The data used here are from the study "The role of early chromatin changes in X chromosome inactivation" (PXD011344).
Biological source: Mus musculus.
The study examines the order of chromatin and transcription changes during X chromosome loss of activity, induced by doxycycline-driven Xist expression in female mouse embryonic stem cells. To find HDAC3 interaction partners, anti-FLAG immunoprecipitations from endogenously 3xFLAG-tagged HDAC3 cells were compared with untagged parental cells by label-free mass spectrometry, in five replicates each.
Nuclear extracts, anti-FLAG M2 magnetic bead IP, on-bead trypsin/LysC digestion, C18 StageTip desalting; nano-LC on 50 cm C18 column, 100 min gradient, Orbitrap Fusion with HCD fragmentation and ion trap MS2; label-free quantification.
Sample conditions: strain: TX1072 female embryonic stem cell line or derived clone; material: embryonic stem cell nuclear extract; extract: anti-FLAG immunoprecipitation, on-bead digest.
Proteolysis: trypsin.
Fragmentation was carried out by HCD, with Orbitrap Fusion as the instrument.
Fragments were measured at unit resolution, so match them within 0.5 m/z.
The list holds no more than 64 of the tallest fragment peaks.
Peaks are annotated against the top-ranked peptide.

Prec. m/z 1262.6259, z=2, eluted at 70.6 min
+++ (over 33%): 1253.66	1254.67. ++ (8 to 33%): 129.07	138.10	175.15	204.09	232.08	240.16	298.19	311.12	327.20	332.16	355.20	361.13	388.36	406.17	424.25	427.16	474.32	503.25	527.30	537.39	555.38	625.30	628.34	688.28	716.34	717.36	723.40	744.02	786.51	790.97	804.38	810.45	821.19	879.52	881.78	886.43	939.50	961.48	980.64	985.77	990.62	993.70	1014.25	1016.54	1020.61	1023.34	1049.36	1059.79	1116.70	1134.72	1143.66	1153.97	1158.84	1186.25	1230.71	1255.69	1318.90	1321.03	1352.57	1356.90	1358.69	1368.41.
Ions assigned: 175.15: y(1) | 232.08: y(2) | 240.16: b(3)-18 | 327.20: a(4) | 355.20: b(4) | 361.13: y(3) | 474.32: y(4) | 527.30: a(6) | 537.39: b(6)-18 | 555.38: b(6) | 716.34: y(6) | 723.40: b(8) | 879.52: y(7) | 886.43: b(9) | 985.77: y(17)^2+ | 1352.57: y(11)
Hits:
* ISGPLSPAYTGQVPYNYNQLEGR 99%
PTMs: none; Chemical formula: C113H170N30O36; Theoretical neutral mass: 2523.2394 Da; Precursor error: -0.9 ppm; Bond coverage: 11 of 22; Protein: Isoform 2 of Spectrin beta chain, non-erythrocytic 1 (Sptbn1, Q62261-2); Residues: 9-31; Measured neutral mass: 2523.237 Da; Termini: one end was not made by the enzyme; Order taken from the database: I1-P4, L5-S6, P7-A8, T10-Q12, V13-N16, N18-Q19